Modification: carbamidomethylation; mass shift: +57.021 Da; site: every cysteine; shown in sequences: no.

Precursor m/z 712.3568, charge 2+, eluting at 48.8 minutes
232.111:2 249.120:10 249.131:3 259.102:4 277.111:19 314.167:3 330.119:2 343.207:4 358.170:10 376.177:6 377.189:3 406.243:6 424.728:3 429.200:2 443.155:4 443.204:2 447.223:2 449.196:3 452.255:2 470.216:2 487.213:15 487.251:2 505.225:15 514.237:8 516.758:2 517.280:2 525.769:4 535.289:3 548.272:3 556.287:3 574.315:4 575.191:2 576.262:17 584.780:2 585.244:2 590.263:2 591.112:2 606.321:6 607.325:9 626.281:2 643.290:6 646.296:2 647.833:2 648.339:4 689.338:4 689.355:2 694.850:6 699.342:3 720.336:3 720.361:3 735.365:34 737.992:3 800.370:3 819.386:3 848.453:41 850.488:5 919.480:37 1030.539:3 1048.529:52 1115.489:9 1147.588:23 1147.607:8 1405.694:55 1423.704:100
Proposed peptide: EFVEALEAEMKK
Conf.: firm
Monoisotopic mass: 1422.7065 Da; Precursor error: -5.2 ppm; Neutral mass: 1422.699 Da; Order not fixed by the main ion series: M10-K12
Fragment annotation:
406.243	y3
535.289	y4
606.321	y5
735.365	y6
848.453	y7
424.728	y7^2+
919.480	y8
1048.529	y9
1147.607	y10
574.315	y10^2+
647.833	y11^2+
277.111	b2
376.177	b3
505.225	b4
576.262	b5
689.355	b6
517.280	y4-H2O
1030.539	y9-H2O
259.102	b2-H2O
358.170	b3-H2O
487.213	b4-H2O
800.370	b7-H2O
249.120	a2
548.272	a5
1423.704	precursor
314.167	internal EAL
447.223	internal FVEA

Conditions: The protease here was trypsin.